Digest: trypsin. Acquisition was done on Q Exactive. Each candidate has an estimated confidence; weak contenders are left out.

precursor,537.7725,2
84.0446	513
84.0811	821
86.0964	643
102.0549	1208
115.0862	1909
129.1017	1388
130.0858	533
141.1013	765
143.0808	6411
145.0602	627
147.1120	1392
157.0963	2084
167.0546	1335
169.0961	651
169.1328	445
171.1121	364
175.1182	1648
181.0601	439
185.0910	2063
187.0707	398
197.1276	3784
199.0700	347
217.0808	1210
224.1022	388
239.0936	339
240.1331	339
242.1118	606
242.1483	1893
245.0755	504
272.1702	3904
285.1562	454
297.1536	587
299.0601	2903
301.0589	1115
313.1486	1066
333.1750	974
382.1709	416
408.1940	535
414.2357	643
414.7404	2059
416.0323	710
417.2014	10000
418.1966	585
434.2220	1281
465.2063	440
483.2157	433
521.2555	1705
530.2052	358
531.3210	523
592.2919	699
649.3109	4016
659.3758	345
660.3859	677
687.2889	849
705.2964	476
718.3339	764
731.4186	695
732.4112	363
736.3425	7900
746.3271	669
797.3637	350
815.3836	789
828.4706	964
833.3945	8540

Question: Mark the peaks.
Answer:
m/z 147.1120: y1
m/z 333.1750: y3
m/z 434.2220: y4
m/z 521.2555: y5
m/z 592.2919: y6
m/z 649.3109: y7
m/z 736.3425: y8
m/z 833.3945: y9
m/z 417.2014: y9^2
m/z 143.0808: b2
m/z 242.1483: b3
m/z 129.1017: y1-H2O
m/z 130.0858: y1-NH3
m/z 718.3339: y8-H2O
m/z 815.3836: y9-H2O
m/z 408.1940: y9-H2O^2
m/z 115.0862: a2
m/z 145.0602: SG internal
m/z 157.0963: PS-CO internal
m/z 169.1328: VP-CO internal
m/z 171.1121: AV internal
m/z 185.0910: PS internal
m/z 187.0707: GE internal
m/z 197.1276: VP internal
m/z 224.1022: PSG-H2O internal
m/z 242.1118: PSG internal
m/z 313.1486: PSGA internal
m/z 84.0446: Imm-E-H2O
m/z 84.0811: Imm-K-NH3
m/z 102.0549: Imm-E

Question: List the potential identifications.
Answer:
1) AAVPSGASTGEK: 0.99

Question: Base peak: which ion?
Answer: You are looking at y9^2 at m/z 417.2014, which corresponds to the last 9 residues (PSGASTGEK), charge 2+.

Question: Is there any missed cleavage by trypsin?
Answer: No missed sites.

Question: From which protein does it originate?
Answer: Enolase (eno, A0A0K2GFS9), residues 35 to 46.